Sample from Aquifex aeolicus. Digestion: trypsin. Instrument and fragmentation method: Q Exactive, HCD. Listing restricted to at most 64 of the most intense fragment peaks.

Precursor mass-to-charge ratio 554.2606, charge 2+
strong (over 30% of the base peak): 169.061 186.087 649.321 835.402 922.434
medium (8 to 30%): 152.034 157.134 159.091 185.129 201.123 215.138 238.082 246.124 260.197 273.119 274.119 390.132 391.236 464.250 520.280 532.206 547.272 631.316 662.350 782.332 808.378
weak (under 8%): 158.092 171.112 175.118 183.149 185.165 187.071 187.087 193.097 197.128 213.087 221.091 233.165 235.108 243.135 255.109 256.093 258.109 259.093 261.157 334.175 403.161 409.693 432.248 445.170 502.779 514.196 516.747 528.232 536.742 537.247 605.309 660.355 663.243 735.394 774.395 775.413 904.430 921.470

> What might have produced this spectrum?
GQSWEEMLK (99%)

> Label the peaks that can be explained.
922.434 = y7, 186.087 = b2, 169.061 = b2-NH3, 649.321 = y5, 835.402 = y6, 520.280 = y4, 159.091 = imm W, 260.197 = y2, 391.236 = y3, 532.206 = internal-SWEE, 274.119 = internal-SW, 390.132 = internal-EEM, 273.119 = b3, 631.316 = y5-H2O, 246.124 = internal-SW-CO, 259.093 = internal-EE, 516.747 = y8-H2O++, 256.093 = b3-NH3, 904.430 = y7-H2O, 403.161 = internal-SWE, 158.092 = a2, 409.693 = y6-NH3++, 445.170 = internal-WEE, 255.109 = b3-H2O

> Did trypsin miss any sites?
No, none.

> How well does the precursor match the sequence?
By calculation the m/z is 554.2606, which means an error of 0.0 ppm.

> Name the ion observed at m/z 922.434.
You are looking at y7 at m/z 922.434, which corresponds to the last 7 residues (SWEEMLK), charge 1+.

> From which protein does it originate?
Ferritin/DPS domain-containing protein (aq_331, O66666), residues 77 to 85.